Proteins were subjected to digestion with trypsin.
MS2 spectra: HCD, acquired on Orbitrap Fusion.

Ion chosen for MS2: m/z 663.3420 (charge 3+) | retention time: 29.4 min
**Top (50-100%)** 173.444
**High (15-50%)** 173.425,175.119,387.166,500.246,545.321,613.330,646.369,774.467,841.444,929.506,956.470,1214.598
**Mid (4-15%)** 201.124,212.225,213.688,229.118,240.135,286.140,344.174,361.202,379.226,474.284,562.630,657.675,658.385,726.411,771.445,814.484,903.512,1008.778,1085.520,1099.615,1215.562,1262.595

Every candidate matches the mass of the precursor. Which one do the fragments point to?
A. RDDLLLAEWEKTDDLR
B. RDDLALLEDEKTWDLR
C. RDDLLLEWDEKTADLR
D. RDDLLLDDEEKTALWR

D, i.e. RDDLLLDDEEKTALWR. b and y ions that find a matching peak: 6 for A, 4 for B, 6 for C and 15 for D.

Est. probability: 99%
Ion assignments: 175.119 (y1); 361.202 (y2); 474.284 (y3); 545.321 (y4); 646.369 (y5); 774.467 (y6); 903.512 (y7); 1262.595 (y10); 387.166 (b3); 500.246 (b4); 613.330 (b5); 726.411 (b6); 841.444 (b7); 956.470 (b8); 1085.520 (b9); 344.174 (y2-NH3); 379.226 (y6-NH3(2+)); 657.675 (precursor-NH3(3+)); 201.124 (internal DL-CO); 229.118 (internal DL)